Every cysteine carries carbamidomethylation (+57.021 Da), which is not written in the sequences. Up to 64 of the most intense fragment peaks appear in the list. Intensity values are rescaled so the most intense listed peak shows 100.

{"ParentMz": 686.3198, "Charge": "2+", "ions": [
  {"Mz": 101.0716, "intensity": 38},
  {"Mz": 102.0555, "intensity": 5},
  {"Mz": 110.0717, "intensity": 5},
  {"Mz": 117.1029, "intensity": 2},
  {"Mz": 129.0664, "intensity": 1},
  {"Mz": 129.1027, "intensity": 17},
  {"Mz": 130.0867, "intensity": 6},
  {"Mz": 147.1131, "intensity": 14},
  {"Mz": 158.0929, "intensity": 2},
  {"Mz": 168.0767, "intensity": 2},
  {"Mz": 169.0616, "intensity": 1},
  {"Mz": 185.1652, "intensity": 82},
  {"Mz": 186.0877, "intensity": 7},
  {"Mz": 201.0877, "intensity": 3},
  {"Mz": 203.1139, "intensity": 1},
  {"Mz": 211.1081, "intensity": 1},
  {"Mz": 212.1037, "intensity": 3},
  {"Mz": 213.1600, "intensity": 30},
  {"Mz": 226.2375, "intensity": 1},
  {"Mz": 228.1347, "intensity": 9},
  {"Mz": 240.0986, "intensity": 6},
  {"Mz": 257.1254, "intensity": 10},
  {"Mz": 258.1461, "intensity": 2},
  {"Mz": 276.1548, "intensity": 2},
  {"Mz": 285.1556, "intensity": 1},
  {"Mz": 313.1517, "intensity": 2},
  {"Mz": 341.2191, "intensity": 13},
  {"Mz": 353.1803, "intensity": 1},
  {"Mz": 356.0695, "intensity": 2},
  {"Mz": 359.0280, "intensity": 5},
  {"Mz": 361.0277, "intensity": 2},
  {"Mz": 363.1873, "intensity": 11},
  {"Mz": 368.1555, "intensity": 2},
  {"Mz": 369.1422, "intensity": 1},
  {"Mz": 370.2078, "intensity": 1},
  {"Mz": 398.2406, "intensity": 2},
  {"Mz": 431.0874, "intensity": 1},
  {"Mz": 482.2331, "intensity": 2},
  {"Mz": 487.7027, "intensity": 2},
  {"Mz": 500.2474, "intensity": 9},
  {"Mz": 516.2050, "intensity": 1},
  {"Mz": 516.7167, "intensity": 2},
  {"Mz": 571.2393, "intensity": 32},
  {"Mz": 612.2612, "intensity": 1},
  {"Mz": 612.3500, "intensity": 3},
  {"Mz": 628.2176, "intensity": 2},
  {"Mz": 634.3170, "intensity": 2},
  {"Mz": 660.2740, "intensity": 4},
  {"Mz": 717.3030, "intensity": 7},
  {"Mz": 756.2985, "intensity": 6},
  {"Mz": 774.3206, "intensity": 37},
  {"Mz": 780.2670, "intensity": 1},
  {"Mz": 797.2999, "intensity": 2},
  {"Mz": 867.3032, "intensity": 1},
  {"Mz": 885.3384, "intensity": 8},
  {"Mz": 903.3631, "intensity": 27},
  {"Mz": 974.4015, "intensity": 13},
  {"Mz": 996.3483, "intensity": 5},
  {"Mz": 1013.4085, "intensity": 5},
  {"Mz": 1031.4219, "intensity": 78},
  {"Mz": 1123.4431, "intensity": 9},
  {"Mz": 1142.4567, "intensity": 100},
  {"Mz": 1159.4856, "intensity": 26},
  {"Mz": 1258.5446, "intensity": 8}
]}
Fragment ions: y1 +K (147.1131), y2 +E (276.1548), y3 +S (363.1873), y4 +H (500.2474), y5 +C (660.2740), y6 +G (717.3030), y7 +G (774.3206), y8 +E (903.3631), y9 +A (974.4015), y9(2+) (487.7027), y10 +G (1031.4219), y11 +Q (1159.4856), y12 +V (1258.5446), b2 +LV (213.1600), b3 +Q (341.2191), b4 +G (398.2406), y1-18 (129.1027), y1-17 (130.0867), y2-18 (258.1461), y4-18 (482.2331), y10-18 (1013.4085), y11-17 (1142.4567), y11-18(2+) (571.2393), a2 (185.1652), internal GA (129.0664), internal QG-28 (158.0929), internal QG (186.0877), internal AE (201.0877), internal VQ (228.1347), internal QGA (257.1254), internal VQG (285.1556), imm Q (101.0716), imm E (102.0555), imm H (110.0717)
Best hit: LVQGAEGGCHSEK - confident
Calculated mass: 1370.6249 Da
Precursor mass error: +0.1 ppm
Bonds covered: 12 of 12
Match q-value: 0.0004
Protein: Protein HID1 (Hid1, Q8R1F6)
Location: 77-89
Taxon: Mus musculus
Order not shown by the fragments: none

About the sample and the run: The sample was prepared from Mus musculus. The sample: strain: NOD; material: pancreatic islets. Protein digestion was performed with trypsin. Instrument: timsTOF. Where isotope peaks gave a fragment's charge, it was converted to its singly charged m/z.